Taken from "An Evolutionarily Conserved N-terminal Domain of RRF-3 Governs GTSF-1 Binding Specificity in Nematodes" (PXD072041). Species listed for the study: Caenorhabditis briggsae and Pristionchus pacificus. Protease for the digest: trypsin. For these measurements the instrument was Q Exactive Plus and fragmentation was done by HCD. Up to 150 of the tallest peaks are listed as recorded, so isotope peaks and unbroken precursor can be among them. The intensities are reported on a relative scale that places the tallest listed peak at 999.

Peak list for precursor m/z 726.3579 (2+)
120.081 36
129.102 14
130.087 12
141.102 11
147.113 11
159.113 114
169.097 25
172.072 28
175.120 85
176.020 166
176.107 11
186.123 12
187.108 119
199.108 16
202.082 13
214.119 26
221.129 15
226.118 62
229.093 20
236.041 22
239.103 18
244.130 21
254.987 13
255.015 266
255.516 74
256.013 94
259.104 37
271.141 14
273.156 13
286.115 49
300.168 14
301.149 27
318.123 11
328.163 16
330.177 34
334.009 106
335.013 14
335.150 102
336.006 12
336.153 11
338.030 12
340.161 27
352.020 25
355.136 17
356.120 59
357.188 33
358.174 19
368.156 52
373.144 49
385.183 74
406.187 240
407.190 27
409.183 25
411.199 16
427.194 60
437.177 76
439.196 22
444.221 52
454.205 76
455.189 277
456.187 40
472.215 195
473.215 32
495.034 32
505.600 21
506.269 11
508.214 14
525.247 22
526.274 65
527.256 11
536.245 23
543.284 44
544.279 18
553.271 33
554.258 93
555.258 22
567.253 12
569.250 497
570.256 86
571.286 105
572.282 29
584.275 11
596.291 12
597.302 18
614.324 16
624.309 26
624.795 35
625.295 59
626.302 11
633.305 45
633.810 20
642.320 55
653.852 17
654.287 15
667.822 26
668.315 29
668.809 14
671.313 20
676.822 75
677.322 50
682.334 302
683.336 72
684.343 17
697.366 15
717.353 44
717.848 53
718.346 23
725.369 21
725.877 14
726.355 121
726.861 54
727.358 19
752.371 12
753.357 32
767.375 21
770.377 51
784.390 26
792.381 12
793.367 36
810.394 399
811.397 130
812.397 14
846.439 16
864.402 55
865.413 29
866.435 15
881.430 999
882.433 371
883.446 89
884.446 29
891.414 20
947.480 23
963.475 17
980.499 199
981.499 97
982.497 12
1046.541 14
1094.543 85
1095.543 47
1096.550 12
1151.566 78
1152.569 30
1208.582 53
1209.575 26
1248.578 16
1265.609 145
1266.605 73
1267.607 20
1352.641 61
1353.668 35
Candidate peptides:
1. VSGGGNVAQIYAC(+57.02)R [secure]
Mods: carbamidomethylation on C13
Error: +1.8 ppm
Share of listed intensity explained: 75%
Explained peaks: 175.12 = y1, 335.15 = y2, 406.19 = y3, 569.25 = y4, 682.33 = y5, 810.39 = y6, 881.43 = y7, 980.50 = y8, 1094.54 = y9, 1151.57 = y10, 1208.58 = y11, 1265.61 = y12, 633.31 = y12++, 1352.64 = y13, 676.82 = y13++, 187.11 = b2, 244.13 = b3, 301.15 = b4, 358.17 = b5, 472.22 = b6, 571.29 = b7, 642.32 = b8, 770.38 = b9, 318.12 = y2-NH3, 793.37 = y6-NH3, 864.40 = y7-NH3, 963.48 = y8-NH3, 1248.58 = y12-NH3, 624.80 = y12-NH3++, 667.82 = y13-H2O++, 668.32 = y13-NH3++, 169.10 = b2-H2O, 226.12 = b3-H2O, 340.16 = b5-H2O, 454.21 = b6-H2O, 455.19 = b6-NH3, 553.27 = b7-H2O, 554.26 = b7-NH3, 624.31 = b8-H2O, 625.30 = b8-NH3, 752.37 = b9-H2O, 753.36 = b9-NH3, 866.44 = b10-NH3, 159.11 = a2, 273.16 = a4, 330.18 = a5, 444.22 = a6, 614.32 = a8, 717.35 = prec-H2O++, 717.85 = prec-NH3++, 726.36 = prec++, 172.07 = GN internal, 186.12 = NV-CO internal, 202.08 = SGG internal, 214.12 = NV internal, 229.09 = GGN internal, 259.10 = SGGG internal, 271.14 = GNV internal, 286.12 = GGGN internal, 328.16 = GGNV internal, 336.15 = y2 13C, 407.19 = y3 13C, 473.22 = b6 13C, 555.26 = b7-NH3 13C, 570.26 = y4 13C, 626.30 = b8-NH3 13C, 633.81 = y12++ 13C, 677.32 = y13++ 13C, 683.34 = y5 13C, 684.34 = y5 13C2, 718.35 = prec-NH3++ 13C, 726.86 = prec++ 13C, 727.36 = prec++ 13C2, 811.40 = y6 13C, 812.40 = y6 13C2, 865.41 = y7-NH3 13C, 882.43 = y7 13C, 981.50 = y8 13C, 982.50 = y8 13C2, 1095.54 = y9 13C, 1096.55 = y9 13C2, 1152.57 = y10 13C, 1266.61 = y12 13C, 1267.61 = y12 13C2